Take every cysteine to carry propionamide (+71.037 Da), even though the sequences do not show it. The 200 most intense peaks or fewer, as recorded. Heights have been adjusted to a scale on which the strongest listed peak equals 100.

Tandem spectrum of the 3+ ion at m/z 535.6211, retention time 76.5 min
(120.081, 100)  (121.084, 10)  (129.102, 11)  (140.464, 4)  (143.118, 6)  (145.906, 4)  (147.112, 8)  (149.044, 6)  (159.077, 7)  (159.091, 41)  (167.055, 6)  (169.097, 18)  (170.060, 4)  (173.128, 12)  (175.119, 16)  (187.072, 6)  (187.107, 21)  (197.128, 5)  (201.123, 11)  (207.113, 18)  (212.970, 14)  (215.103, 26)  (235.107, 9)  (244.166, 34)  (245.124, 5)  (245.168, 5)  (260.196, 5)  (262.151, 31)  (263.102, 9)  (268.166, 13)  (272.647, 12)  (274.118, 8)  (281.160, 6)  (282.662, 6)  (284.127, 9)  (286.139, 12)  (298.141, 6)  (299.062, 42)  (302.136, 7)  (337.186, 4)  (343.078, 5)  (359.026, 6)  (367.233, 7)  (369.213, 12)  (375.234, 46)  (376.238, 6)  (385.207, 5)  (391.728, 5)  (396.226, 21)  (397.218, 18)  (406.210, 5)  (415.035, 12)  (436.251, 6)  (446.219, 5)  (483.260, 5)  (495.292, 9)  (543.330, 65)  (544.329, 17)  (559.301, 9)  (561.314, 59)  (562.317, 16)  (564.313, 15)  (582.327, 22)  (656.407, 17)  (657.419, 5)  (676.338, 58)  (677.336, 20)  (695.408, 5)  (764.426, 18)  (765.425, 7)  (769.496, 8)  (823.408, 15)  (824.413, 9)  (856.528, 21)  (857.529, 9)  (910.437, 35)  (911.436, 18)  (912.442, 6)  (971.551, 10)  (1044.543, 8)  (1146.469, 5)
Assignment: VPAVQSLSFDWISR
Conf.: secure
Other candidates: nothing close
Formula: C74H113N19O21; Theoretical neutral mass: 1603.8358 Da; Matched intensity: 58%; Bonds covered: 12 of 13; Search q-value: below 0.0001; Protein: Low-density lipoprotein receptor-related protein 2 (LRP2, F1N6H1); Protein positions: 784-797; Protein's organism: Bos taurus
Annotated peaks: 120.08 (immonium F), 121.08 (immonium F M+1), 159.09 (immonium W), 169.10 (internal-PA), 173.13 (internal-SL-28), 175.12 (y1), 197.13 (b2), 201.12 (internal-SL), 207.11 (internal-SF-28), 235.11 (internal-SF), 245.12 (y2-17), 262.15 (y2), 263.10 (internal-FD), 268.17 (b3), 272.65 (y4-17^2), 281.16 (y4^2), 367.23 (b4), 375.23 (y3), 376.24 (y3 M+1), 396.23 (internal-PAVQ), 495.29 (b5), 561.31 (y4), 562.32 (y4 M+1), 564.31 (b6-18), 582.33 (b6), 676.34 (y5), 677.34 (y5 M+1), 695.41 (b7), 764.43 (b8-18), 765.43 (b8-18 M+1), 823.41 (y6), 824.41 (y6 M+1), 910.44 (y7), 911.44 (y7 M+1), 912.44 (y7 M+2), 1044.54 (b10)

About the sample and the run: Sample from Bos taurus. Sample details: strain: German Holstein; material: kidney cortex and medulla; medium: total mixed ration, 15% crude protein. Proteolysis was carried out with trypsin. Recorded on Q Exactive HF.